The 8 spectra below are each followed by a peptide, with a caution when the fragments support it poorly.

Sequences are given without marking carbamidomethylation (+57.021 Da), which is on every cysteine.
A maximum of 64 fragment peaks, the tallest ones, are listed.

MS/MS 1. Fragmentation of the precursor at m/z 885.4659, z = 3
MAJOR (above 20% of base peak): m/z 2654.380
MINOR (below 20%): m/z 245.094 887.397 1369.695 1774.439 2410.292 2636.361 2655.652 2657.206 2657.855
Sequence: PM[Oxidation]PPRPPLPNQQFGVSLQHLQEK
Probability correct: 55%
Annotated peaks: y21 at 2410.292, b2 at 245.094, b12 at 1369.695, p at 2654.380

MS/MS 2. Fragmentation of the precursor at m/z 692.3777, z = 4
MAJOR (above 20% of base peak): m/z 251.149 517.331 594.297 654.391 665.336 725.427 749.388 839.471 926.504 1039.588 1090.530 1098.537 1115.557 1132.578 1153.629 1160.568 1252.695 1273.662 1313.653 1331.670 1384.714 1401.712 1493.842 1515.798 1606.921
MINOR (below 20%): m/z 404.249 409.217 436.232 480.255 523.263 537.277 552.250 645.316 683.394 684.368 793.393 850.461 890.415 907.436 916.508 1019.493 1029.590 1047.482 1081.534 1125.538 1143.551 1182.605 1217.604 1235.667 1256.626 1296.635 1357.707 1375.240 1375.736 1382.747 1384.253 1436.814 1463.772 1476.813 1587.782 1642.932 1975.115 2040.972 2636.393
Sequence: LHGTAGGAQNLS[Dehydrated]ALGALVNLSNAHLGSIK
Probability correct: 85%
Formula: C120H200N38O37
Annotated peaks: y4 at 404.249, y5 at 517.331, y6 at 654.391, y7 at 725.427, y8 at 839.471, y9 at 926.504, y10 at 1039.588, y11 at 1153.629, y12 at 1252.695, y13²⁺ at 683.394, y14 at 1436.814, y15 at 1493.842, y16 at 1606.921, b2 at 251.149, b4 at 409.217, b5 at 480.255, b6 at 537.277, b7 at 594.297, b8 at 665.336, b9 at 793.393, b10 at 907.436, b13 at 1160.568, b14 at 1273.662, b16 at 1401.712, y12-NH3 at 1235.667, y15-NH3 at 1476.813, y28-NH3 at 2636.393, b10-NH3 at 890.415, b13-NH3 at 1143.551, b14-NH3 at 1256.626, b15-NH3 at 1313.653, b17-NH3²⁺ at 749.388, a13 at 1132.578, internal NAHL at 436.232

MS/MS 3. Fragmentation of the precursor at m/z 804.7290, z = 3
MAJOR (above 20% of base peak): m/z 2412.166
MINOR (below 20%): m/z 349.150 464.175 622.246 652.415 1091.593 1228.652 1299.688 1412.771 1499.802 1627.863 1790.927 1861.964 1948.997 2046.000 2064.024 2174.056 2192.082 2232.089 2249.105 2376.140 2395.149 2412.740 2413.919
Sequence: YGQDSAYQSIAHYRPISNVSR
Probability correct: 99%
Formula: C105H158N32O34 | Specificity: one end was not made by the enzyme
Annotated peaks: y9 at 1091.593, y10 at 1228.652, y11 at 1299.688, y12 at 1412.771, y13 at 1499.802, y14 at 1627.863, y15 at 1790.927, y16 at 1861.964, y17 at 1948.997, y18 at 2064.024, y19 at 2192.082, y20 at 2249.105, b3 at 349.150, b4 at 464.175, b6 at 622.246, y18-H2O at 2046.000, y19-H2O at 2174.056, y20-NH3 at 2232.089, p at 2412.166

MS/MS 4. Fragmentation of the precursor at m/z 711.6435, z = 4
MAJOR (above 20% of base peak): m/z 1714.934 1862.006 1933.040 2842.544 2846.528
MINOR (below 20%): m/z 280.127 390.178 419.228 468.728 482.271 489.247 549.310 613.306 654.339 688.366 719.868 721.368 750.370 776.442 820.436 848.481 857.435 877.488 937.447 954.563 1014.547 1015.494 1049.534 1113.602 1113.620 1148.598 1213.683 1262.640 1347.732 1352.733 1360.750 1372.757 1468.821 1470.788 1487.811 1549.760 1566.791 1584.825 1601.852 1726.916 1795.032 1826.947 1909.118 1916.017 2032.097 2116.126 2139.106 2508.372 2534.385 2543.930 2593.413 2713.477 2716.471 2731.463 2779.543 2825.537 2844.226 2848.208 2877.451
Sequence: LHSFQHWLVNLIIKQM[Oxidation]MLIHTPK
Probability correct: 20%
Runners-up: LHSFQHWLVNLIIKQMM[Oxidation]LIHTPK - 15%
Annotated peaks (first sequence): y4 at 482.271, y12 at 1468.821, y14²⁺ at 848.481, y15 at 1795.032, y16²⁺ at 954.563, y21 at 2593.413, b5 at 613.306, b6 at 750.370, b7²⁺ at 468.728, b8 at 1049.534, b9 at 1148.598, b10 at 1262.640, b11²⁺ at 688.366, y22-NH3 at 2713.477, b12-H2O at 1470.788

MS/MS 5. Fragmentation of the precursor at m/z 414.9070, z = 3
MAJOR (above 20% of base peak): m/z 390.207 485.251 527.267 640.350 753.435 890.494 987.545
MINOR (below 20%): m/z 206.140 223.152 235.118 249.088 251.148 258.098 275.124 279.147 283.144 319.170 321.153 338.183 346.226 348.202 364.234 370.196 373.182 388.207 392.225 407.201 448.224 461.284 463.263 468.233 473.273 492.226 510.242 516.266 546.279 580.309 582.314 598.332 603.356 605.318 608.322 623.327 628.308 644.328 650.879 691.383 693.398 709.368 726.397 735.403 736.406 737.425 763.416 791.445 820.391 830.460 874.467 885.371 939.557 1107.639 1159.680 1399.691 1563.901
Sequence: AALPHLLHASGR
Probability correct: 99%
Formula: C55H91N19O14 | Specificity: one end was not made by the enzyme
Annotated peaks: y3 at 319.170, y4 at 390.207, y5 at 527.267, y6 at 640.350, y7 at 753.435, y8 at 890.494, y9 at 987.545, b6 at 603.356, y4-NH3 at 373.182, y5-NH3 at 510.242, y6-NH3 at 623.327, y7-NH3 at 736.406, internal PH at 235.118, internal HL at 251.148, internal LPH at 348.202, internal HLL at 364.234, internal LPHL at 461.284

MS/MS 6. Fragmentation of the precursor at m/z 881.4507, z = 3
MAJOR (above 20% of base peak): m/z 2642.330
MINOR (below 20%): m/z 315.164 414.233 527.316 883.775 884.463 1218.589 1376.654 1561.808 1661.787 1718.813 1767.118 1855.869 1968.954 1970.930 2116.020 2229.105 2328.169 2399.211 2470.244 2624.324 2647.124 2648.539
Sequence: ATAAVIFLHGLGDTGHGW[Dioxidation]AEAFAGIK
Probability correct: 35%
Annotated peaks: y11 at 1218.589, y13 at 1376.654, y16 at 1661.787, y17 at 1718.813, y18 at 1855.869, y19 at 1968.954, y20 at 2116.020, y21 at 2229.105, y22 at 2328.169, y23 at 2399.211, y24 at 2470.244, b4 at 315.164, b5 at 414.233, b6 at 527.316, b16 at 1561.808, p at 2642.330

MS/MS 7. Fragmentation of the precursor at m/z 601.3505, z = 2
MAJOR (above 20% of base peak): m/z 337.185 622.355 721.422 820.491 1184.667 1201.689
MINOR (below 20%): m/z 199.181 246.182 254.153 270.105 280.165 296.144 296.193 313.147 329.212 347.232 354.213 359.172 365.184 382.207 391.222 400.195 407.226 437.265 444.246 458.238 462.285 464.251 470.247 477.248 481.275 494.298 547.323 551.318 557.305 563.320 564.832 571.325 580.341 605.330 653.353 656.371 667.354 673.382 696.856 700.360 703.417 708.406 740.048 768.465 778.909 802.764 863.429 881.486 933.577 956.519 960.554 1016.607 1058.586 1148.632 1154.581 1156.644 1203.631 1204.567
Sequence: GQT[Dehydrated]LVVQFTVK
Probability correct: 90%
Formula: C56H92N14O15
Annotated peaks: y2 at 246.182, y3 at 347.232, y4 at 494.298, y5 at 622.355, y6 at 721.422, y7 at 820.491, y8 at 933.577, y9 at 1016.607, b4 at 382.207, b5 at 481.275, b6 at 580.341, b7 at 708.406, b9 at 956.519, y5-NH3 at 605.330, y6-H2O at 703.417, b4-NH3 at 365.184, b5-NH3 at 464.251, b6-NH3 at 563.320, a4 at 354.213, p at 1201.689

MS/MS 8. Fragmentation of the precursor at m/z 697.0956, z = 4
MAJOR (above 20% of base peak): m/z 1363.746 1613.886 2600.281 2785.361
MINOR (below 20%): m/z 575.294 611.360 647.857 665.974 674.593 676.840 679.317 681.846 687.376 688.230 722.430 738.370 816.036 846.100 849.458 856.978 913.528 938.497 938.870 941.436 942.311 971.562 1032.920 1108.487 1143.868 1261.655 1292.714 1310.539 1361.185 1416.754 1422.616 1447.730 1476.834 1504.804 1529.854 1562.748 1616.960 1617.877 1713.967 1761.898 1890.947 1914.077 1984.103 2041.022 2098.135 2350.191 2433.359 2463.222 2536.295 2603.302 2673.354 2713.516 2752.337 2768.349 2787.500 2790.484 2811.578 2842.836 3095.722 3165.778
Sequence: GQHDGCM[Oxidation]ASLVHLAFQIYEALRPR
Probability correct: 90%
Formula: C121H189N37O35S2 | Specificity: one end was not made by the enzyme
Annotated peaks: y10 at 1292.714, y11 at 1363.746, y12 at 1476.834, y13 at 1613.886, y14²⁺ at 856.978, y15²⁺ at 913.528, y17 at 1984.103, y21 at 2463.222, y22 at 2600.281, b13 at 1422.616, b17²⁺ at 941.436, y22-CH4SO at 2536.295, b9-H2O at 942.311, b11-CH4SO at 1108.487, p at 2785.361

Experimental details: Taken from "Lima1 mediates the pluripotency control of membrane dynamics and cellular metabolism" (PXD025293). This sample is of Mus musculus origin. Protein digestion was performed with trypsin. Data acquired on timsTOF Pro. Where isotope peaks gave a fragment's charge, it was converted to its singly charged m/z.